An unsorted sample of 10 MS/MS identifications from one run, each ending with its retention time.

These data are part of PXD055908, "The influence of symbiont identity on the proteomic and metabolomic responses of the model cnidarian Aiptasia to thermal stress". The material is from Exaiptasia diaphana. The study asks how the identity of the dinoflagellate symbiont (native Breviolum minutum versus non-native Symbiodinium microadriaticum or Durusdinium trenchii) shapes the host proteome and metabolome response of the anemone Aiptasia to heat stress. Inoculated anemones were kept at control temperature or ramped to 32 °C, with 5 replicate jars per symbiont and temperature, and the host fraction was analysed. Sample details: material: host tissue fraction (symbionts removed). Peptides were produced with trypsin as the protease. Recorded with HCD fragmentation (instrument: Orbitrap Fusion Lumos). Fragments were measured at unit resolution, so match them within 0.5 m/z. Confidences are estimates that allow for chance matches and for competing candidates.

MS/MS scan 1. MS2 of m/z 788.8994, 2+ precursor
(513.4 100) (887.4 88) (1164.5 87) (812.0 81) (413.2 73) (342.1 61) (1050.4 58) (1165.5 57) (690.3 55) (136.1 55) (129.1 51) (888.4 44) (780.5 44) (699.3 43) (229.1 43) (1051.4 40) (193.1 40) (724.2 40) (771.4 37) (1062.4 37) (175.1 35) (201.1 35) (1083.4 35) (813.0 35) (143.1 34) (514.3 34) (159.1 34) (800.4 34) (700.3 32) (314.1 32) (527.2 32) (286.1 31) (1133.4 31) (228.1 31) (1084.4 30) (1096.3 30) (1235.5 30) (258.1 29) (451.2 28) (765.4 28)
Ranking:
1. [Acetyl]-ANNANYSTWPIRK	0.99
Fragment matches:
(513.4 100)(y4) (887.4 88)(y7) (1164.5 87)(y9) (812.0 81)(unassigned) (413.2 73)(b4) (342.1 61)(b3) (1050.4 58)(y8) (1165.5 57)(y9+i) (690.3 55)(b6) (136.1 55)(imm. Y) (129.1 51)(y1-H2O) (888.4 44)(y7+i) (780.5 44)(unassigned) (699.3 43)(y5) (229.1 43)(unassigned) (1051.4 40)(y8+i) (193.1 40)(unassigned) (724.2 40)(unassigned) (771.4 37)(unassigned) (1062.4 37)(unassigned) (175.1 35)(unassigned) (201.1 35)(unassigned) (1083.4 35)(unassigned) (813.0 35)(unassigned) (143.1 34)(unassigned) (514.3 34)(y4+i) (159.1 34)(imm. W) (800.4 34)(y6) (700.3 32)(unassigned) (314.1 32)(a3) (527.2 32)(b5) (286.1 31)(unassigned) (1133.4 31)(unassigned) (228.1 31)(b2) (1084.4 30)(unassigned) (1096.3 30)(unassigned) (1235.5 30)(y10) (258.1 29)(unassigned) (451.2 28)(unassigned) (765.4 28)(unassigned)
RT (min): 53.9

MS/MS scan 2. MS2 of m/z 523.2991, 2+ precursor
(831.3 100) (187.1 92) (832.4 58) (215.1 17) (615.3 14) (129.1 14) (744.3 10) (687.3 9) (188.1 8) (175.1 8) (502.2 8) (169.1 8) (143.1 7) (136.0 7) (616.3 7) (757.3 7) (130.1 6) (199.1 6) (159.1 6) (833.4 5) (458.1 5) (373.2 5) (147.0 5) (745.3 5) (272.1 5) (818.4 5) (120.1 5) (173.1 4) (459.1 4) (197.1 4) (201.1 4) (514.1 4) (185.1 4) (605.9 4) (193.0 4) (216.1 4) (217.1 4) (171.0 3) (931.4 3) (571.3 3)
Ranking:
1. TISELEVVR	0.99
Fragment matches:
(831.3 100)(y7) (187.1 92)(a2) (832.4 58)(y7+i) (215.1 17)(b2) (615.3 14)(y5) (129.1 14)(unassigned) (744.3 10)(y6) (687.3 9)(unassigned) (188.1 8)(unassigned) (175.1 8)(y1) (502.2 8)(y4) (169.1 8)(unassigned) (143.1 7)(unassigned) (136.0 7)(unassigned) (616.3 7)(y5+i) (757.3 7)(unassigned) (130.1 6)(unassigned) (199.1 6)(unassigned) (159.1 6)(unassigned) (833.4 5)(unassigned) (458.1 5)(unassigned) (373.2 5)(y3) (147.0 5)(unassigned) (745.3 5)(y6+i) (272.1 5)(unassigned) (818.4 5)(unassigned) (120.1 5)(unassigned) (173.1 4)(unassigned) (459.1 4)(unassigned) (197.1 4)(b2-H2O) (201.1 4)(unassigned) (514.1 4)(unassigned) (185.1 4)(unassigned) (605.9 4)(unassigned) (193.0 4)(unassigned) (216.1 4)(unassigned) (217.1 4)(unassigned) (171.0 3)(unassigned) (931.4 3)(unassigned) (571.3 3)(unassigned)
RT (min): 48.2

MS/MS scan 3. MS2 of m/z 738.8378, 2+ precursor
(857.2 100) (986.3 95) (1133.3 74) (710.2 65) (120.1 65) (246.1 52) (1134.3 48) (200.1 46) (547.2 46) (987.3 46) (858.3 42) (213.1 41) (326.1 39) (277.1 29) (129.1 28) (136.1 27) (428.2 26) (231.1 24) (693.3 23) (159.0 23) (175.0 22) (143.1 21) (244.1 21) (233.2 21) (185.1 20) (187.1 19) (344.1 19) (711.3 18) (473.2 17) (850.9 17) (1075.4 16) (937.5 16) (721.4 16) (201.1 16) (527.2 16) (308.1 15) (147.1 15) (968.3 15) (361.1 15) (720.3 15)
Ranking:
1. ETLFEFYGEDAR	0.99
Fragment matches:
(857.2 100)(y7) (986.3 95)(y8) (1133.3 74)(y9) (710.2 65)(y6) (120.1 65)(imm. F) (246.1 52)(y2) (1134.3 48)(y9+i) (200.1 46)(unassigned) (547.2 46)(y5) (987.3 46)(unassigned) (858.3 42)(y7+i) (213.1 41)(b2-H2O) (326.1 39)(b3-H2O) (277.1 29)(unassigned) (129.1 28)(unassigned) (136.1 27)(imm. Y) (428.2 26)(unassigned) (231.1 24)(b2) (693.3 23)(unassigned) (159.0 23)(unassigned) (175.0 22)(y1) (143.1 21)(unassigned) (244.1 21)(unassigned) (233.2 21)(unassigned) (185.1 20)(unassigned) (187.1 19)(unassigned) (344.1 19)(b3) (711.3 18)(y6+i) (473.2 17)(b4-H2O or y4-NH3) (850.9 17)(unassigned) (1075.4 16)(unassigned) (937.5 16)(unassigned) (721.4 16)(unassigned) (201.1 16)(unassigned) (527.2 16)(unassigned) (308.1 15)(unassigned) (147.1 15)(unassigned) (968.3 15)(y8-H2O) (361.1 15)(y3) (720.3 15)(unassigned)
RT (min): 72.5

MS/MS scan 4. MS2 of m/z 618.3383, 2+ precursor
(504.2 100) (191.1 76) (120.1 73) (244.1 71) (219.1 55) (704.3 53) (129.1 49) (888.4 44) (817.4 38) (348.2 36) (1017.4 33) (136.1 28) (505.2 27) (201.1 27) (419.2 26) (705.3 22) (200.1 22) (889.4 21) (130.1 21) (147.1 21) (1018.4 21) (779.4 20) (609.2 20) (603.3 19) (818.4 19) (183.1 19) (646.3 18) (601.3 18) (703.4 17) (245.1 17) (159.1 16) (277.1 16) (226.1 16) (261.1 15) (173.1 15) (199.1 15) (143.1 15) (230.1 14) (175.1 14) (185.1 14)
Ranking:
1. AFEAITVPYPK	0.99
Fragment matches:
(504.2 100)(y4) (191.1 76)(a2) (120.1 73)(imm. F) (244.1 71)(y2) (219.1 55)(b2) (704.3 53)(y6) (129.1 49)(y1-H2O) (888.4 44)(y8) (817.4 38)(y7) (348.2 36)(b3) (1017.4 33)(y9) (136.1 28)(imm. Y) (505.2 27)(y4+i) (201.1 27)(b2-H2O) (419.2 26)(b4) (705.3 22)(y6+i) (200.1 22)(unassigned) (889.4 21)(y8+i) (130.1 21)(unassigned) (147.1 21)(y1) (1018.4 21)(y9+i) (779.4 20)(unassigned) (609.2 20)(precursor-H2O(2+)) (603.3 19)(y5) (818.4 19)(y7+i) (183.1 19)(unassigned) (646.3 18)(unassigned) (601.3 18)(unassigned) (703.4 17)(unassigned) (245.1 17)(unassigned) (159.1 16)(unassigned) (277.1 16)(unassigned) (226.1 16)(y2-H2O) (261.1 15)(unassigned) (173.1 15)(unassigned) (199.1 15)(unassigned) (143.1 15)(unassigned) (230.1 14)(unassigned) (175.1 14)(unassigned) (185.1 14)(unassigned)
RT (min): 63.7

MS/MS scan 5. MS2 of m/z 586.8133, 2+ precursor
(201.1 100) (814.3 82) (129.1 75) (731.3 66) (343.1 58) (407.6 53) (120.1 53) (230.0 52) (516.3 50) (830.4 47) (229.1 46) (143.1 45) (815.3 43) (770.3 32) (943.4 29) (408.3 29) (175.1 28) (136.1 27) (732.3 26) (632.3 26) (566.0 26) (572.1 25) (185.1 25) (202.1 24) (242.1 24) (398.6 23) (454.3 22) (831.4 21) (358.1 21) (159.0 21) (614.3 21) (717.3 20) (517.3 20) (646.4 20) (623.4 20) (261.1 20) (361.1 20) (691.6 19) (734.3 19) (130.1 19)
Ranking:
1. NDLVVEELNK	0.99
Fragment matches:
(201.1 100)(unassigned) (814.3 82)(unassigned) (129.1 75)(y1-H2O) (731.3 66)(y6) (343.1 58)(b3) (407.6 53)(unassigned) (120.1 53)(unassigned) (230.0 52)(b2) (516.3 50)(unassigned) (830.4 47)(y7) (229.1 46)(unassigned) (143.1 45)(unassigned) (815.3 43)(unassigned) (770.3 32)(unassigned) (943.4 29)(y8) (408.3 29)(unassigned) (175.1 28)(unassigned) (136.1 27)(unassigned) (732.3 26)(y6+i) (632.3 26)(y5) (566.0 26)(unassigned) (572.1 25)(unassigned) (185.1 25)(unassigned) (202.1 24)(unassigned) (242.1 24)(unassigned) (398.6 23)(unassigned) (454.3 22)(unassigned) (831.4 21)(y7+i) (358.1 21)(unassigned) (159.0 21)(unassigned) (614.3 21)(y5-H2O) (717.3 20)(unassigned) (517.3 20)(unassigned) (646.4 20)(unassigned) (623.4 20)(unassigned) (261.1 20)(y2) (361.1 20)(unassigned) (691.6 19)(unassigned) (734.3 19)(unassigned) (130.1 19)(unassigned)
RT (min): 49.9

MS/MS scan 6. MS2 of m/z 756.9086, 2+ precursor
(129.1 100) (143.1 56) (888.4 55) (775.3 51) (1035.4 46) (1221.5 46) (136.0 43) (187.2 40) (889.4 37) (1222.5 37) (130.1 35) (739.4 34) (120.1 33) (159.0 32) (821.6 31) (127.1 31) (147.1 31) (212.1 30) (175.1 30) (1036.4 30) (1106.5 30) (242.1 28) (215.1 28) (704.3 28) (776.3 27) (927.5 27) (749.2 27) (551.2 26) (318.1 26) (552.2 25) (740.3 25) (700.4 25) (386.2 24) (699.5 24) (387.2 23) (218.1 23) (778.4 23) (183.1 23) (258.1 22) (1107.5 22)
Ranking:
1. KYDAFLASESLIR	0.99
Fragment matches:
(129.1 100)(unassigned) (143.1 56)(unassigned) (888.4 55)(y8) (775.3 51)(y7) (1035.4 46)(y9) (1221.5 46)(y11) (136.0 43)(imm. Y) (187.2 40)(unassigned) (889.4 37)(y8+i) (1222.5 37)(y11+i) (130.1 35)(unassigned) (739.4 34)(unassigned) (120.1 33)(imm. F) (159.0 32)(unassigned) (821.6 31)(unassigned) (127.1 31)(unassigned) (147.1 31)(unassigned) (212.1 30)(unassigned) (175.1 30)(y1) (1036.4 30)(y9+i) (1106.5 30)(y10) (242.1 28)(unassigned) (215.1 28)(unassigned) (704.3 28)(y6) (776.3 27)(y7+i) (927.5 27)(unassigned) (749.2 27)(unassigned) (551.2 26)(unassigned) (318.1 26)(unassigned) (552.2 25)(unassigned) (740.3 25)(unassigned) (700.4 25)(unassigned) (386.2 24)(unassigned) (699.5 24)(unassigned) (387.2 23)(unassigned) (218.1 23)(unassigned) (778.4 23)(unassigned) (183.1 23)(unassigned) (258.1 22)(unassigned) (1107.5 22)(y10+i)
RT (min): 63.6

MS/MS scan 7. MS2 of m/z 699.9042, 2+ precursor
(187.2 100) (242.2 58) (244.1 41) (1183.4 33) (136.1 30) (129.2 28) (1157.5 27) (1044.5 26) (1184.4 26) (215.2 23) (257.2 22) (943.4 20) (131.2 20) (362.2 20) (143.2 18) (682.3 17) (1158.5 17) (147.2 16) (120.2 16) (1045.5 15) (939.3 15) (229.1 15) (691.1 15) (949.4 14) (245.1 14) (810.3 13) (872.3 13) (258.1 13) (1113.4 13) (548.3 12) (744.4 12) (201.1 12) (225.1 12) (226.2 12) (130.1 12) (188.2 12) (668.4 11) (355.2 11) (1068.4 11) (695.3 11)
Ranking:
1. LQLTAQSQVSVPK	0.99
Fragment matches:
(187.2 100)(unassigned) (242.2 58)(b2) (244.1 41)(y2) (1183.4 33)(unassigned) (136.1 30)(unassigned) (129.2 28)(y1-H2O) (1157.5 27)(y11) (1044.5 26)(y10) (1184.4 26)(unassigned) (215.2 23)(unassigned) (257.2 22)(unassigned) (943.4 20)(y9) (131.2 20)(unassigned) (362.2 20)(unassigned) (143.2 18)(unassigned) (682.3 17)(unassigned) (1158.5 17)(y11+i) (147.2 16)(y1) (120.2 16)(unassigned) (1045.5 15)(y10+i) (939.3 15)(unassigned) (229.1 15)(unassigned) (691.1 15)(precursor-H2O(2+)) (949.4 14)(unassigned) (245.1 14)(unassigned) (810.3 13)(unassigned) (872.3 13)(y8) (258.1 13)(unassigned) (1113.4 13)(unassigned) (548.3 12)(unassigned) (744.4 12)(y7) (201.1 12)(unassigned) (225.1 12)(b2-NH3) (226.2 12)(y2-H2O) (130.1 12)(unassigned) (188.2 12)(unassigned) (668.4 11)(unassigned) (355.2 11)(b3) (1068.4 11)(unassigned) (695.3 11)(unassigned)
RT (min): 49.7

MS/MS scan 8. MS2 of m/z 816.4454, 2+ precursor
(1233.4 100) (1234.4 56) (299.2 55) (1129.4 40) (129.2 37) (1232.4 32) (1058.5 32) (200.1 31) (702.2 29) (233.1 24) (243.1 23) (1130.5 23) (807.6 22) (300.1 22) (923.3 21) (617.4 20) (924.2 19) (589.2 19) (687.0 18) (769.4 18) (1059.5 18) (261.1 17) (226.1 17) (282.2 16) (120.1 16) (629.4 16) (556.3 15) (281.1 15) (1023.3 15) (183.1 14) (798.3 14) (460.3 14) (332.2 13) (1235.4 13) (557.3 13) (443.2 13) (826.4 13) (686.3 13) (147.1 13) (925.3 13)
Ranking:
1. FLNKADQILEQNAK	0.99
Fragment matches:
(1233.4 100)(unassigned) (1234.4 56)(unassigned) (299.2 55)(unassigned) (1129.4 40)(y10) (129.2 37)(y1-H2O) (1232.4 32)(unassigned) (1058.5 32)(y9) (200.1 31)(y2-H2O) (702.2 29)(y6) (233.1 24)(a2) (243.1 23)(b2-H2O) (1130.5 23)(y10+i) (807.6 22)(precursor-H2O(2+)) (300.1 22)(unassigned) (923.3 21)(unassigned) (617.4 20)(unassigned) (924.2 19)(unassigned) (589.2 19)(y5) (687.0 18)(unassigned) (769.4 18)(unassigned) (1059.5 18)(y9+i) (261.1 17)(b2) (226.1 17)(unassigned) (282.2 16)(unassigned) (120.1 16)(unassigned) (629.4 16)(y11(2+)) (556.3 15)(b5-H2O) (281.1 15)(unassigned) (1023.3 15)(unassigned) (183.1 14)(unassigned) (798.3 14)(y7-NH3) (460.3 14)(y4) (332.2 13)(y3) (1235.4 13)(unassigned) (557.3 13)(unassigned) (443.2 13)(y4-NH3) (826.4 13)(unassigned) (686.3 13)(y12(2+)) (147.1 13)(y1) (925.3 13)(unassigned)
RT (min): 49.7

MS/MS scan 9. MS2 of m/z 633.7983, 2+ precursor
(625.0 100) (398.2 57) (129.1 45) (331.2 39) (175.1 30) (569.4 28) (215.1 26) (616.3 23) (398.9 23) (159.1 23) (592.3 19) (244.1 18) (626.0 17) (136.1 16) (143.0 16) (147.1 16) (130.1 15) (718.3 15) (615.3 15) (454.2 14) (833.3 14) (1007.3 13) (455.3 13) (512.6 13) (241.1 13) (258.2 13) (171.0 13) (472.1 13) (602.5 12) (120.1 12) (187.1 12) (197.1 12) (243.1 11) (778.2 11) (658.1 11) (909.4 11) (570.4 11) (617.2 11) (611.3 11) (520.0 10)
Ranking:
1. ELNDWYDRR	0.99
Fragment matches:
(625.0 100)(precursor-H2O(2+)) (398.2 57)(y5(2+)) (129.1 45)(unassigned) (331.2 39)(y2) (175.1 30)(y1) (569.4 28)(y8(2+)) (215.1 26)(a2) (616.3 23)(unassigned) (398.9 23)(unassigned) (159.1 23)(imm. W) (592.3 19)(y4-NH3) (244.1 18)(unassigned) (626.0 17)(unassigned) (136.1 16)(imm. Y) (143.0 16)(unassigned) (147.1 16)(unassigned) (130.1 15)(unassigned) (718.3 15)(unassigned) (615.3 15)(unassigned) (454.2 14)(b4-H2O) (833.3 14)(unassigned) (1007.3 13)(unassigned) (455.3 13)(unassigned) (512.6 13)(unassigned) (241.1 13)(unassigned) (258.2 13)(unassigned) (171.0 13)(unassigned) (472.1 13)(b4) (602.5 12)(unassigned) (120.1 12)(unassigned) (187.1 12)(unassigned) (197.1 12)(unassigned) (243.1 11)(b2) (778.2 11)(unassigned) (658.1 11)(b5) (909.4 11)(unassigned) (570.4 11)(unassigned) (617.2 11)(unassigned) (611.3 11)(unassigned) (520.0 10)(unassigned)
RT (min): 41.1

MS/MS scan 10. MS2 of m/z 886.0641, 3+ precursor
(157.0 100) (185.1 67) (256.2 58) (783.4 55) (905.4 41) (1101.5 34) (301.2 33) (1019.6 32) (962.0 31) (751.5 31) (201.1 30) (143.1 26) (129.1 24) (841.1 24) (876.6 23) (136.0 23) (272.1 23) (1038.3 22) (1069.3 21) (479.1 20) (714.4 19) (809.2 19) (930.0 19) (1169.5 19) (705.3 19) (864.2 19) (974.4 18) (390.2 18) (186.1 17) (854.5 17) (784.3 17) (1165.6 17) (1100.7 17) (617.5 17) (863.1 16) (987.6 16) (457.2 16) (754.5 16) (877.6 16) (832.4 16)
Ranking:
1. AIAAEYDIEDGPDEEGEM[Oxidation]FTRPGK	0.99
Fragment matches:
(157.0 100)(a2) (185.1 67)(b2) (256.2 58)(b3) (783.4 55)(y14(2+)) (905.4 41)(y16(2+)) (1101.5 34)(unassigned) (301.2 33)(y3) (1019.6 32)(y18(2+)) (962.0 31)(y17(2+)) (751.5 31)(unassigned) (201.1 30)(unassigned) (143.1 26)(unassigned) (129.1 24)(y1-H2O) (841.1 24)(y15(2+)) (876.6 23)(unassigned) (136.0 23)(imm. Y) (272.1 23)(unassigned) (1038.3 22)(y9) (1069.3 21)(unassigned) (479.1 20)(unassigned) (714.4 19)(unassigned) (809.2 19)(unassigned) (930.0 19)(unassigned) (1169.5 19)(b21-H2O(2+)) (705.3 19)(y6) (864.2 19)(unassigned) (974.4 18)(unassigned) (390.2 18)(unassigned) (186.1 17)(unassigned) (854.5 17)(unassigned) (784.3 17)(unassigned) (1165.6 17)(y20(2+)) (1100.7 17)(b20(2+) or y19(2+)) (617.5 17)(unassigned) (863.1 16)(unassigned) (987.6 16)(unassigned) (457.2 16)(y4) (754.5 16)(unassigned) (877.6 16)(unassigned) (832.4 16)(unassigned)
RT (min): 60.9